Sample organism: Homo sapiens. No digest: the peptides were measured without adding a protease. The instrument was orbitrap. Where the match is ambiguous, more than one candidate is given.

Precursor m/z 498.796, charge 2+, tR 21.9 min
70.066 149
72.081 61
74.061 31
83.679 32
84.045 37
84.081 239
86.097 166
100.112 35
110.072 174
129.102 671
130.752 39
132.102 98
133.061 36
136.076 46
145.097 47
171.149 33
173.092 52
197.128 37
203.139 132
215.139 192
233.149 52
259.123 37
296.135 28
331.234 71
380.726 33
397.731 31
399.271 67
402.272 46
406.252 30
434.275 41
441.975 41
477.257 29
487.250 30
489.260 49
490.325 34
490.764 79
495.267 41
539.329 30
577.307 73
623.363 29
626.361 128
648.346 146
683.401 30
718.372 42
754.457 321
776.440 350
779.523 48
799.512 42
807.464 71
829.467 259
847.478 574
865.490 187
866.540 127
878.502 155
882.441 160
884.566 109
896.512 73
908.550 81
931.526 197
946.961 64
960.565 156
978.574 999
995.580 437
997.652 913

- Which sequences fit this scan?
  1. EIKSHAKAL, 0.99

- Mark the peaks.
  b8-H2O 847.478, b7-H2O 776.440, y7 754.457, Imm-K-NH3 84.081, a2 215.139, b8 865.490, Imm-H 110.072, Imm-L/I 86.097, b6-H2O 648.346, y2 203.139, y6 626.361, y1 132.102, b5-H2O 577.307, y3 331.234, y4 402.272, y8^2+ 434.275, Imm-E-H2O 84.045, b7^2+ 397.731, y5 539.329, internal-SHA 296.135